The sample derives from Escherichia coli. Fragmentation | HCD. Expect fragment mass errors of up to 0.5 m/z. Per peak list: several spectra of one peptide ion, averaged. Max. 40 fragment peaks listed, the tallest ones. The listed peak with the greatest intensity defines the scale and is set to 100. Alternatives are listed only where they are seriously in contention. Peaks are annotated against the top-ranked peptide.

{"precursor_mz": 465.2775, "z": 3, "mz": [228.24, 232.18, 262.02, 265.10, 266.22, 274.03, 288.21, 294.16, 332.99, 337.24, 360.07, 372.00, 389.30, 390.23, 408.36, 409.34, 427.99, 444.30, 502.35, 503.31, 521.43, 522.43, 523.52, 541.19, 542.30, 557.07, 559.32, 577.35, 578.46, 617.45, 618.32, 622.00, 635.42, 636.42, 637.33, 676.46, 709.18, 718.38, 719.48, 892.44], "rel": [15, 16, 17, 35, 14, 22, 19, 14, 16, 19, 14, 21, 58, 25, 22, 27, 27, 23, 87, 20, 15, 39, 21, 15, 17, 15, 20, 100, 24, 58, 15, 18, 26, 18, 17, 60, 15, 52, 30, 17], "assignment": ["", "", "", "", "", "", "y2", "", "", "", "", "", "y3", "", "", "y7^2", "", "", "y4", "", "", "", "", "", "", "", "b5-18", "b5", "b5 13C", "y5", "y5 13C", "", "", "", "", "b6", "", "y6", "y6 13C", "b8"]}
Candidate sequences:
#1 KPTML(+6)VTDLTLR: 99%
Modified residues: a heavy SILAC label on L5
Theoretical neutral mass: 1392.8106 Da
Bonds covered: 6 of 11
From protein: Catalase-peroxidase (katG, P13029)
Protein positions: 370-381
Taxon: Escherichia coli